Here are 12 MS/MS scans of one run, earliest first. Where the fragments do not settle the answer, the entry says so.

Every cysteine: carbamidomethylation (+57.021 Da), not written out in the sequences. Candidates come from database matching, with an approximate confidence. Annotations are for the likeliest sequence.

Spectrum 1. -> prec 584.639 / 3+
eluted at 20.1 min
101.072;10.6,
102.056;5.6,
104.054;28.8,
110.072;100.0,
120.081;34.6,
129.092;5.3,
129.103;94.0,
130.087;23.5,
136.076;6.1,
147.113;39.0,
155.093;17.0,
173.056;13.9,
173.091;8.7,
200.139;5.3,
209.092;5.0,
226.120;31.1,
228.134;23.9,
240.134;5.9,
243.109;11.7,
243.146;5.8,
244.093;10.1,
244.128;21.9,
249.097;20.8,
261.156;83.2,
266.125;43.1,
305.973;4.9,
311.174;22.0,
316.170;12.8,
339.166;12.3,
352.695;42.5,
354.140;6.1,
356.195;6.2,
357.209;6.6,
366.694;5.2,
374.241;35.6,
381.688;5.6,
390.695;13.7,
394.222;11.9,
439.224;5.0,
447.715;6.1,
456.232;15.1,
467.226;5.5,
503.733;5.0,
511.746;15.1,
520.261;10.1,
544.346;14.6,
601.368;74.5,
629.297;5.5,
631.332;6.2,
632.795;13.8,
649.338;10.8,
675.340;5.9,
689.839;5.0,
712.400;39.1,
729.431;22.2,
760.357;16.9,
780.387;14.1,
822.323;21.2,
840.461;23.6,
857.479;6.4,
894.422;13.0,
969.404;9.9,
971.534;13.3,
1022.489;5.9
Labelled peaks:
immonium H: 110.07
y1-H2O+: 129.10
y2+: 261.16
y6+: 601.37
b2+: 266.13
y7-NH3+: 712.40
y1+: 147.11
y3+: 374.24
immonium M: 104.05
internal-IN: 228.13
y8-NH3+: 840.46
y1-NH3+: 130.09
y7+: 729.43
y2-NH3+: 244.13
b2-NH3+: 249.10
b9++: 511.75
y5+: 544.35
b7+: 780.39
b12++: 632.80
b7++: 390.70
y9+: 971.53
b8+: 894.42
b6-H2O++: 316.17
b3+: 394.22
internal-NQ: 243.11
b6+: 649.34
immonium Q: 101.07
y3-NH3+: 357.21
y8+: 857.48
internal-QGGI: 356.20
b6-H2O+: 631.33
b8++: 447.72
b9+: 1022.49
y2-H2O+: 243.15
b7-H2O++: 381.69
internal-IN-CO: 200.14
Rank 1: HQKPSAMNQQGGIINK via the M+1 peak, 99%

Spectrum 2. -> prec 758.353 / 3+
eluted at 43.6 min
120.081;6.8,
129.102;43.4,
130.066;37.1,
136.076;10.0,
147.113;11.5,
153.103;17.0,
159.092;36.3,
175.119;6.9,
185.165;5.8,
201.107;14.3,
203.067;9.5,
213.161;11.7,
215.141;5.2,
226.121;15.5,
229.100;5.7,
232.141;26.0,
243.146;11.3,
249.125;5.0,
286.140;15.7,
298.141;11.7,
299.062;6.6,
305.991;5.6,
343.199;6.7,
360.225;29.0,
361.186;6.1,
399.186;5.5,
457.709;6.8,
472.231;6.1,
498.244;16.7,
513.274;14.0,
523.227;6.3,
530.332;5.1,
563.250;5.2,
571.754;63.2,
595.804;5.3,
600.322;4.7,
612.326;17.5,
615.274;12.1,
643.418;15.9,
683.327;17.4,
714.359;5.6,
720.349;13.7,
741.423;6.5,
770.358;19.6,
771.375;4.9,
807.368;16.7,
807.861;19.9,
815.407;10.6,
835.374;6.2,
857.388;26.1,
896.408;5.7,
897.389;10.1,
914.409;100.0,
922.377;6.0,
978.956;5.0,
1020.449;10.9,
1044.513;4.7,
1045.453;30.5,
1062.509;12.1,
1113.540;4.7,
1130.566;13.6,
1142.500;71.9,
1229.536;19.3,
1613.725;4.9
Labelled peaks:
y9+: 914.41
y11+: 1142.50
y11++: 571.75
immonium W: 159.09
y10+: 1045.45
y8+: 857.39
y2+: 232.14
y7+: 770.36
y12+: 1229.54
y6+: 683.33
y4+: 498.24
y15++: 807.37
internal-PM-CO: 201.11
b10+: 1130.57
y12++: 615.27
b3-H2O+: 298.14
internal-NK: 243.15
y9-NH3+: 897.39
b2+: 203.07
y1+: 175.12
y9++: 457.71
y10++: 523.23
y3+: 361.19
y9-H2O+: 896.41
internal-PM: 229.10
b4-H2O+: 399.19
y11-NH3++: 563.25
internal-LT: 215.14
y18++: 978.96
y15+: 1613.73
b10-NH3+: 1113.54
Rank 1: N[+0.9840]SLTNKPTWSPMGSSANHEGR via the M+1 peak, 90%

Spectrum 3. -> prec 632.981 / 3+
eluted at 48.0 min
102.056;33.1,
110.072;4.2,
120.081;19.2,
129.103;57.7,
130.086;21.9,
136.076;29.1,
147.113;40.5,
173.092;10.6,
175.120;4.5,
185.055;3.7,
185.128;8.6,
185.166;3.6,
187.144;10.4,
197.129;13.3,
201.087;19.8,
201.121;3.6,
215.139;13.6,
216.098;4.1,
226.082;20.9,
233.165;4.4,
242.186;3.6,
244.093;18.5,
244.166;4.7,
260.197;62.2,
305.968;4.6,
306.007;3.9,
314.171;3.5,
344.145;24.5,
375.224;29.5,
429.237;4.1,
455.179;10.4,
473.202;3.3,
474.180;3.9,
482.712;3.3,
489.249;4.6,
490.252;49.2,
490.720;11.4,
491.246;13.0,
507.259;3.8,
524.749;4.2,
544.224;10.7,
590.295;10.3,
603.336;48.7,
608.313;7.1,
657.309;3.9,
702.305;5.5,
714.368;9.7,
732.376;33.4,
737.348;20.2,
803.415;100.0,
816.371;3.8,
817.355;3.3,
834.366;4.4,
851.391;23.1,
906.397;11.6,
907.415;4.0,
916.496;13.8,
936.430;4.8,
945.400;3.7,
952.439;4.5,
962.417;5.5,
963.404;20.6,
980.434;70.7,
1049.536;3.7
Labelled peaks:
y7+: 803.42
b8+: 980.43
y2+: 260.20
y1-H2O+: 129.10
y4+: 490.25
y5+: 603.34
y1+: 147.11
y6+: 732.38
immonium E: 102.06
y3+: 375.22
immonium Y: 136.08
internal-LN[+0.9840]D: 344.15
b7+: 851.39
y1-NH3+: 130.09
internal-EN-H2O: 226.08
b8-NH3+: 963.40
b6+: 737.35
internal-AE: 201.09
internal-EN: 244.09
y8+: 916.50
b8++: 490.72
internal-AE-CO: 173.09
b5-H2O+: 590.30
y6-H2O+: 714.37
internal-IA: 185.13
b8-H2O+: 962.42
b4-H2O+: 489.25
a8+: 952.44
b7-NH3+: 834.37
internal-NT: 216.10
internal-TENE: 474.18
b4+: 507.26
y2-H2O+: 242.19
internal-EIA: 314.17
Rank 1: KYNTTENEIAELN[+0.9840]DIK via the M+1 peak, 90%

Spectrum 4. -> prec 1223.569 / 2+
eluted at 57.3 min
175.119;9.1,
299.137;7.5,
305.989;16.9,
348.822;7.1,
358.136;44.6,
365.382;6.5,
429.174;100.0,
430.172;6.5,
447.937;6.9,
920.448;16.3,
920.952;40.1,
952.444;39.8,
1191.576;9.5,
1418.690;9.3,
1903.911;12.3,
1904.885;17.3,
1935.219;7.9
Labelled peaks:
b4+: 429.17
b3+: 358.14
y16-CH4SO++ isotope: 920.95
y16++: 952.44
y16-CH4SO++: 920.45
y16+: 1903.91
y1+: 175.12
Rank 1: DNQAIPQCTPEKEEAIM[+15.9949]DALR via the M+1 peak, 60% / something else, 40%

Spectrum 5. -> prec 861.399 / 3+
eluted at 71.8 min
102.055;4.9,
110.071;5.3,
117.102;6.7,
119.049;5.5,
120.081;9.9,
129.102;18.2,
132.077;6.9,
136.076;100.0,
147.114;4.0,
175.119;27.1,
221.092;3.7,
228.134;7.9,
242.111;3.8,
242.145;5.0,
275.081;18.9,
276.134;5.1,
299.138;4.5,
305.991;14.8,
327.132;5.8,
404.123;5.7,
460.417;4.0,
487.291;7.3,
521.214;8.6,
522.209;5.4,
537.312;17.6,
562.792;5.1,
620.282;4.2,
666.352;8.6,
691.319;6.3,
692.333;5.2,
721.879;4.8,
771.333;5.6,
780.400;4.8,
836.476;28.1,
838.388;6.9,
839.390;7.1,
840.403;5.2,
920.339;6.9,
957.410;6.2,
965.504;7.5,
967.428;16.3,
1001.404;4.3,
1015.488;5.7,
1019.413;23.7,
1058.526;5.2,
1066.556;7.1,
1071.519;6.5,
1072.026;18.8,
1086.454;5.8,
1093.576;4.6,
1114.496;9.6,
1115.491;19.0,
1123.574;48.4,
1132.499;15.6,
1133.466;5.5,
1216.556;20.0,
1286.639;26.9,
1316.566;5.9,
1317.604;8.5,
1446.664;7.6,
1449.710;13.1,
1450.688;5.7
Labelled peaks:
immonium Y: 136.08
y10+: 1123.57
y7+: 836.48
y1+: 175.12
y11+: 1286.64
b10+: 1019.41
b11-H2O+ isotope: 1115.49
y4+: 537.31
b11+: 1132.50
y12+: 1449.71
b11-H2O+: 1114.50
y5+: 666.35
y8+: 965.50
y9+: 1066.56
b9+: 920.34
b4-H2O+: 327.13
immonium E: 102.06
b10-H2O+: 1001.40
internal-YG: 221.09
Rank 1: ADGTQCGTEVLYYGTEGLEYAKR via the M+1 peak, 99%

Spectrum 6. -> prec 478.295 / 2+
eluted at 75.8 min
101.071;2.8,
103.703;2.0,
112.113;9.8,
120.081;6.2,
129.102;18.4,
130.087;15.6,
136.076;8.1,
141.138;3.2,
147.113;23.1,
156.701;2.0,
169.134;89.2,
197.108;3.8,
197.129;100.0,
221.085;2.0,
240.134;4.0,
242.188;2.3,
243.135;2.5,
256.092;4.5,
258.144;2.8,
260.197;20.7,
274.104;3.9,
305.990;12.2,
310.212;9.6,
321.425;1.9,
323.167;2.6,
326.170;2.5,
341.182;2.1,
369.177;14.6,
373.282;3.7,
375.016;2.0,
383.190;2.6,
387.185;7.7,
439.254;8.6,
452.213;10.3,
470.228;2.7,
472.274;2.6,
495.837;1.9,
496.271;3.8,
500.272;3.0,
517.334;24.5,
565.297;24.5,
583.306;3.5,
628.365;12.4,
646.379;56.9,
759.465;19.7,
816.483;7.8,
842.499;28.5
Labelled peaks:
b2+: 197.13
a2+: 169.13
y6+: 646.38
b6-H2O+: 565.30
y5+: 517.33
y1+: 147.11
y2+: 260.20
y7+: 759.47
y1-H2O+: 129.10
y1-NH3+: 130.09
y6-H2O+: 628.37
a1+: 112.11
b3+: 310.21
b4+: 439.25
y8+: 816.48
internal-IEGS: 387.19
internal-EGS-H2O: 256.09
internal-GSI-H2O: 240.13
internal-EGS: 274.10
b5+: 496.27
y3+: 373.28
b6+: 583.31
internal-GSI: 258.14
internal-IE: 243.14
y2-H2O+: 242.19
Rank 1: [+26.0157]-IGIEGSILK, 85% / something else, 15%

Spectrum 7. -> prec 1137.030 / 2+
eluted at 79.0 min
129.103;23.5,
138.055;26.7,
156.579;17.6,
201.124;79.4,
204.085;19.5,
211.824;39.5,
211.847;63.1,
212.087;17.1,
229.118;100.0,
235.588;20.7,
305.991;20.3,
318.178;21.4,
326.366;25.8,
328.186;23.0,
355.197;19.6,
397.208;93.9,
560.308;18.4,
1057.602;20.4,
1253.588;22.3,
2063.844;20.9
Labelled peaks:
b2+: 229.12
b4-H2O+: 397.21
a2+: 201.12
y1-H2O+: 129.10
b3+: 328.19
y11+: 1253.59
y3+: 318.18
y5+: 560.31
Rank 1: DIVSVCPTM[+15.9949]SIENSYIEGNK via the M+1 peak, 90%

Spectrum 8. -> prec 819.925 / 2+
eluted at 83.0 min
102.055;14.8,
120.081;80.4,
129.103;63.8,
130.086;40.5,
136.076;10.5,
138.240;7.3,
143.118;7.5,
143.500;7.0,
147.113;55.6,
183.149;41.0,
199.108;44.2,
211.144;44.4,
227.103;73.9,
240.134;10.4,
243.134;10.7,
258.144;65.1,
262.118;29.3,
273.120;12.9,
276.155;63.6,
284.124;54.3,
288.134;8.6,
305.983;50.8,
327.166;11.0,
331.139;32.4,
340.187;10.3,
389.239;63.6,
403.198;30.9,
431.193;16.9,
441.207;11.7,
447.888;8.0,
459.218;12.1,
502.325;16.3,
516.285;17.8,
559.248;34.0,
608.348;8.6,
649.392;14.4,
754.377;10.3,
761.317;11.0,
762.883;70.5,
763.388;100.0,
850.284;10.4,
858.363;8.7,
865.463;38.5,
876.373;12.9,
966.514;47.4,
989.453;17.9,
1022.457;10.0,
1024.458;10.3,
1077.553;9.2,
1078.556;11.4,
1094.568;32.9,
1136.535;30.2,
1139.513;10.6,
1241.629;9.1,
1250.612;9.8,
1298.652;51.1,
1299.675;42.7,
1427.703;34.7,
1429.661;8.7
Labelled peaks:
y13++ isotope: 763.39
immonium F: 120.08
internal-PE: 227.10
y13++: 762.88
y2-H2O+: 258.14
y1-H2O+: 129.10
y2+: 276.16
y3+: 389.24
y1+: 147.11
internal-PEG: 284.12
y11+: 1298.65
y8+: 966.51
b2+: 211.14
internal-PE-CO: 199.11
a2+: 183.15
y1-NH3+: 130.09
y7+: 865.46
y12+: 1427.70
internal-PEGFQ: 559.25
y9+: 1094.57
b10+: 1136.54
b9+: 989.45
internal-PEGF: 431.19
y4+: 502.33
immonium E: 102.06
y5+: 649.39
y9-NH3+ isotope: 1078.56
internal-LE: 243.13
b3+: 340.19
y9-NH3+: 1077.55
Rank 1: LPEGFQTSEFLLEK via the M+1 peak, 99%

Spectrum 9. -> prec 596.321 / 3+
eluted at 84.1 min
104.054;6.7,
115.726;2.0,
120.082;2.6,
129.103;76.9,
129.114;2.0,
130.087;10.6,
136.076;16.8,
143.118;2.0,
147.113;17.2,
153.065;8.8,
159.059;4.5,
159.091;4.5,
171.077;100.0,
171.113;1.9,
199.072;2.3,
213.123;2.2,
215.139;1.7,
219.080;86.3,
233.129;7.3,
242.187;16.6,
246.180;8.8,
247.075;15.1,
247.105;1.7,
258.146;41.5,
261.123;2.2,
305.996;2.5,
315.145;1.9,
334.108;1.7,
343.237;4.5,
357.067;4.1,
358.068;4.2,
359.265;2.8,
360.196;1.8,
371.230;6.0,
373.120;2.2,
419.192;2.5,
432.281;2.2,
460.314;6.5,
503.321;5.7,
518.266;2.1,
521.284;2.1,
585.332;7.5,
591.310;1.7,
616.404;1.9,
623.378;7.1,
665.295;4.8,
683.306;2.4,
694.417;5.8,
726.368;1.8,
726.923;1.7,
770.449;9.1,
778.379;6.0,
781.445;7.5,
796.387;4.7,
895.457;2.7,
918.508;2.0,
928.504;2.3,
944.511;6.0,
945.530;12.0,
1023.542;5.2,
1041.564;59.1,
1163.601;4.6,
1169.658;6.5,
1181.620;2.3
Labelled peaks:
a2+: 219.08
y1-H2O+: 129.10
y9+: 1041.56
internal-SGL: 258.15
y1+: 147.11
immonium Y: 136.08
internal-LK: 242.19
b2+: 247.08
y1-NH3+: 130.09
y14++: 770.45
y2+: 246.18
y10++: 585.33
y7+: 781.45
internal-PY-CO: 233.13
y5+: 623.38
immonium M: 104.05
y4+: 460.31
y10+: 1169.66
internal-SGLL: 371.23
y8+: 944.51
y6+: 694.42
y9-H2O+: 1023.54
y3+: 359.27
internal-PYSA: 419.19
internal-PYSAYT: 683.31
b4-H2O+: 373.12
internal-PY: 261.12
y9++: 521.28
internal-GL-CO: 143.12
internal-GL: 171.11
y13++: 726.92
internal-TL: 215.14
b3+: 334.11
Rank 1: DMSGLLKPYSAYTLVK via the M+1 peak, 99%

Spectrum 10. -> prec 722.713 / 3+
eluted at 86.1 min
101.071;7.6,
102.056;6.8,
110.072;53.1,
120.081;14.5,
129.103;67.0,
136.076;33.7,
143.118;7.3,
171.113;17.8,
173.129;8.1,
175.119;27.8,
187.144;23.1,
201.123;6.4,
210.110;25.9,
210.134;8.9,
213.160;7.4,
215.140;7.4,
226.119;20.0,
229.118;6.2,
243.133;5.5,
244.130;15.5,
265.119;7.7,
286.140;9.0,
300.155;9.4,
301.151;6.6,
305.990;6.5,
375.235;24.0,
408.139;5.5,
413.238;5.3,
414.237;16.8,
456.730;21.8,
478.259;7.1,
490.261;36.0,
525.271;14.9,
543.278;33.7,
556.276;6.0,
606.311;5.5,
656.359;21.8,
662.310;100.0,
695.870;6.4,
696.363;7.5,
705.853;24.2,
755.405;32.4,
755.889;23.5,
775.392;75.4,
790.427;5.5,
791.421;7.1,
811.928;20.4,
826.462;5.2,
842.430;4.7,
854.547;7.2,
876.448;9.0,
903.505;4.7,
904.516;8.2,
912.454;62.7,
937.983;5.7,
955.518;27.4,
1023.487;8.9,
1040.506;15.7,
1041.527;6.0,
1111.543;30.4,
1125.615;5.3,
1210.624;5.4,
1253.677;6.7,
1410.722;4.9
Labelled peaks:
y6+: 662.31
y7+: 775.39
y8+: 912.45
immonium H: 110.07
y4+: 490.26
b5+: 543.28
y10+: 1111.54
y1+: 175.12
b9+: 955.52
y13++: 705.85
y3+: 375.24
y8++: 456.73
b6+: 656.36
y15++: 811.93
b2+: 171.11
b4+: 414.24
y9+: 1040.51
internal-DK: 244.13
b5-H2O+: 525.27
internal-VAE: 300.16
y16++: 876.45
b3+: 286.14
y9-NH3+: 1023.49
internal-TV-CO: 173.13
immonium Q: 101.07
internal-IV: 213.16
internal-EI-CO: 215.14
a2+: 143.12
b9++: 478.26
immonium E: 102.06
b12+: 1253.68
internal-GDK: 301.15
internal-TV: 201.12
b13++: 695.87
internal-EV: 229.12
y10++: 556.28
internal-EI: 243.13
y11+: 1210.62
b11+: 1125.62
internal-EIVA: 413.24
b8+: 826.46
Rank 1: LGDKEIVAEVAQHIGDDTVR via the M+1 peak, 99%

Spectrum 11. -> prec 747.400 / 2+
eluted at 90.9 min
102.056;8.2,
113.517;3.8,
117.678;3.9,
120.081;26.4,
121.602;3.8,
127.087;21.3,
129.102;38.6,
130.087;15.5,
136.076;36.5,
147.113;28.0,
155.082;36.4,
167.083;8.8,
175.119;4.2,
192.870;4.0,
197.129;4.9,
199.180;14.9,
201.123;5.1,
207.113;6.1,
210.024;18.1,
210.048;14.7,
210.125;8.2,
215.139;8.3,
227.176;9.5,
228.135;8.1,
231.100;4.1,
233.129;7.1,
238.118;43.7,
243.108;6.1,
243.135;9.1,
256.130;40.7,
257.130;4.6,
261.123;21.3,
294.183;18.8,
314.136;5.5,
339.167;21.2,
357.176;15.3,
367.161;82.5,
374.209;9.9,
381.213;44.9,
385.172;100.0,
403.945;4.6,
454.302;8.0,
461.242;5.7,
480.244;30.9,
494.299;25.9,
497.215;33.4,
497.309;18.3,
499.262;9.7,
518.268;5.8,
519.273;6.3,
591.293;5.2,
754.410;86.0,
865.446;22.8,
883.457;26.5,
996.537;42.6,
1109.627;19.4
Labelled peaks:
b4+: 385.17
y6+: 754.41
b4-H2O+: 367.16
y3+: 381.21
b3-H2O+: 238.12
y8+: 996.54
b3+: 256.13
y1-H2O+: 129.10
immonium Y: 136.08
b2+: 155.08
b5-H2O+: 480.24
y1+: 147.11
y7+: 883.46
immonium F: 120.08
y4+: 494.30
y7-H2O+: 865.45
a2+: 127.09
internal-PY: 261.12
y9+: 1109.63
y2+: 294.18
y1-NH3+: 130.09
a4+: 357.18
internal-LL-CO: 199.18
internal-PYL: 374.21
internal-LL: 227.18
internal-EL: 243.14
internal-EL-CO: 215.14
immonium E: 102.06
a3+: 228.14
internal-PY-CO: 233.13
internal-PYLS: 461.24
internal-LS: 201.12
Rank 1: [+26.0157]-AGTELLEPYLSFK, 85% / something else, 15%

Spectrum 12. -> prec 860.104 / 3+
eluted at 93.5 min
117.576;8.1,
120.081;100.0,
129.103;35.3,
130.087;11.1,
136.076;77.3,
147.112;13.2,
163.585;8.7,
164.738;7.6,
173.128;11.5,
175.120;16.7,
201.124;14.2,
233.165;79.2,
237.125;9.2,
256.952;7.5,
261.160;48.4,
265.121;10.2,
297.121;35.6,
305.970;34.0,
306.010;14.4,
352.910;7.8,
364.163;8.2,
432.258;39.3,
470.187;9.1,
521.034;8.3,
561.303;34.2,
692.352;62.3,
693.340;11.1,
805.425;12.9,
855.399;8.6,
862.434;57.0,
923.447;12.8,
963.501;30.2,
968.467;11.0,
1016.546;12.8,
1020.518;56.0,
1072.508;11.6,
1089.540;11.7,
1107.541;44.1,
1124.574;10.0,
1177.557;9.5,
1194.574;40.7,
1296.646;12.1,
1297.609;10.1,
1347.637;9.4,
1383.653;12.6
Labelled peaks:
immonium F: 120.08
a2+: 233.17
immonium Y: 136.08
y6+: 692.35
y8+: 862.43
y10+: 1020.52
b2+: 261.16
y11+: 1107.54
y12+: 1194.57
y4+: 432.26
y5+: 561.30
y9+: 963.50
y1+: 175.12
internal-LS: 201.12
y7+: 805.43
y11-H2O+: 1089.54
internal-LS-CO: 173.13
b8+: 968.47
internal-YT: 265.12
y12-NH3+: 1177.56
internal-YT-CO: 237.13
b7+: 855.40
Rank 1: LFYTNN[+0.9840]TILLSTSSGTGLMEGSIR via the M+2 peak, 45% / LFYTN[+0.9840]NTILLSTSSGTGLMEGSIR via the M+2 peak, 45%

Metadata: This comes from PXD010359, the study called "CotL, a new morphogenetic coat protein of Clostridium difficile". organism=Clostridioides difficile 630. Protease: trypsin. Tandem mass spectra were obtained on Q Exactive HF by means of HCD fragmentation.